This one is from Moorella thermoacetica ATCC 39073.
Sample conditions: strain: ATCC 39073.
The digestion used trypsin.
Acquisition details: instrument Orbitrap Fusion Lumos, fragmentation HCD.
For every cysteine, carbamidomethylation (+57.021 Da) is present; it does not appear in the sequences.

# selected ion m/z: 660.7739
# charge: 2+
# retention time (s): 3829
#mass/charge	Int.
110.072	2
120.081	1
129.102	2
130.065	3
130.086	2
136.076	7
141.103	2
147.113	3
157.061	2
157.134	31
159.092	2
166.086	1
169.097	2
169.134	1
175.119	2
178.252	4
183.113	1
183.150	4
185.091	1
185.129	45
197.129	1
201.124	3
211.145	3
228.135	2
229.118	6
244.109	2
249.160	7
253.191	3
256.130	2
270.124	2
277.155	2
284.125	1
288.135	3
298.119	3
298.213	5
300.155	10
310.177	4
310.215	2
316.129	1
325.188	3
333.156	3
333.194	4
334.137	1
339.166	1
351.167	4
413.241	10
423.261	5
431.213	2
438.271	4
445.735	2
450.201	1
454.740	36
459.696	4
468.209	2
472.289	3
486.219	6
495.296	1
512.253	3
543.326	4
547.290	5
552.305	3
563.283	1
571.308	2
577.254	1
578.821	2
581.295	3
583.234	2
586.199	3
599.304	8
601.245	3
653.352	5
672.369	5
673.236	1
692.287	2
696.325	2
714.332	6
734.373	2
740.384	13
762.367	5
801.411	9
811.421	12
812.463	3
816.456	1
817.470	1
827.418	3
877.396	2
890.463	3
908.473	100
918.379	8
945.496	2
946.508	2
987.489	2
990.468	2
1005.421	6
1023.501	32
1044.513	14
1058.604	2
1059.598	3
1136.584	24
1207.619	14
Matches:
1. EWSPEDEDWK [90%]
PTMs: none | Elemental formula: C59H77N13O22 | Calculated mass: 1319.5306 Da | Precursor mass error: +2.0 ppm | Matched intensity: 7% | Neutral mass: 1319.533 Da | Order not fixed by the main ion series: E1-W2, P4-E5, E7-D8
Fragment annotation:
ion	m/z
y1-H2O+	129.102
y1-NH3+	130.086
y1+	147.113
imm(W)	159.092
a2+	288.135
b2-H2O+	298.119
b2+	316.129
y2+	333.194
y7++	459.696
y4+	577.254
y5+	692.287
y7+	918.379
y8+	1005.421
Probable co-eluting peptide: LYGWEEAPVTR, charge 2, m/z 660.83; its peaks: y1+ 175.119, b2+ 277.155, y4+ 472.289, y5+ 543.326, y6+ 672.369, y7+ 801.411, y8+ 987.489, y9+ 1044.513